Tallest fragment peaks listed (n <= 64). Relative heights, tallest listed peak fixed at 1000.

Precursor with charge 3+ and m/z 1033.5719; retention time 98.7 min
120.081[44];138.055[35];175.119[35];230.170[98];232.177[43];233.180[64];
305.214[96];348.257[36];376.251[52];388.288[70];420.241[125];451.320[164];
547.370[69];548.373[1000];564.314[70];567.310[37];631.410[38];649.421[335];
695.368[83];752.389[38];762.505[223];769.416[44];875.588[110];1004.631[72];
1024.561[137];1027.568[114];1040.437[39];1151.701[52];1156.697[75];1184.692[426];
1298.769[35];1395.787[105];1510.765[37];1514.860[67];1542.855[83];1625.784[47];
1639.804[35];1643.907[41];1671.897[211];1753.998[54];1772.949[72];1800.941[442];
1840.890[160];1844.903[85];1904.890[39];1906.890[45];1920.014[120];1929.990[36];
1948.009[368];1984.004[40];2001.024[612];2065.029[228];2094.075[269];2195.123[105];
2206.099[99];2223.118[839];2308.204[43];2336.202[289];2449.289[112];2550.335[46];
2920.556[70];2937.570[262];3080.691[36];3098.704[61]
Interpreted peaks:
451.320 y1 +K(tmtpro)
548.373 y2 +P
649.421 y3 +T
762.505 y4 +L
875.588 y5 +I
1004.631 y6 +E
1151.701 y7 +F
1298.769 y8 +F
420.241 b1 +(tmtpro)-D
567.310 b2 +F
695.368 b3 +Q
752.389 b4 +G
1184.692 b5 +K(tmtpro)
1395.787 b7 +PN
1542.855 b8 +F
1671.897 b9 +E
1800.941 b10 +E
1948.009 b11 +F
631.410 y3-H2O
1929.990 b11-H2O
2206.099 b13-H2O
1156.697 a5
1514.860 a8
1643.907 a9
1772.949 a10
1920.014 a11
1027.568 precursor-H2O+++
3098.704 precursor
120.081 imm(F)
305.214 cleaved tag
Sequences that fit:
1. (tmtpro)-DFQGK(tmtpro)PNFEEFFEILTPK(tmtpro), probability 99%
Modifications: a TMTpro tag on the N-terminus, a TMTpro tag on K5 and a TMTpro tag on K18
Chemical formula: C128[13C]21H223N25[15N]6O39
Precursor neutral mass: 3097.694 Da
Order taken from the database: P6-N7

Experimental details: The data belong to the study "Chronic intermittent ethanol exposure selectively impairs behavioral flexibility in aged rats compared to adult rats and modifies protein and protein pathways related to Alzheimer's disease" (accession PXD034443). Species sampled: Rattus norvegicus. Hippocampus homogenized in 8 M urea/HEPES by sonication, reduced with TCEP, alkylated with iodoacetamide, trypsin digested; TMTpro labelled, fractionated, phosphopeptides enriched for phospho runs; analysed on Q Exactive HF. Conditions of this sample: material: hippocampus; time: aged (70 weeks old at start); tmt mix: ethanol gavage and water gavage rats; fraction: 13. Proteins were digested with trypsin. Instrument = Q Exactive HF.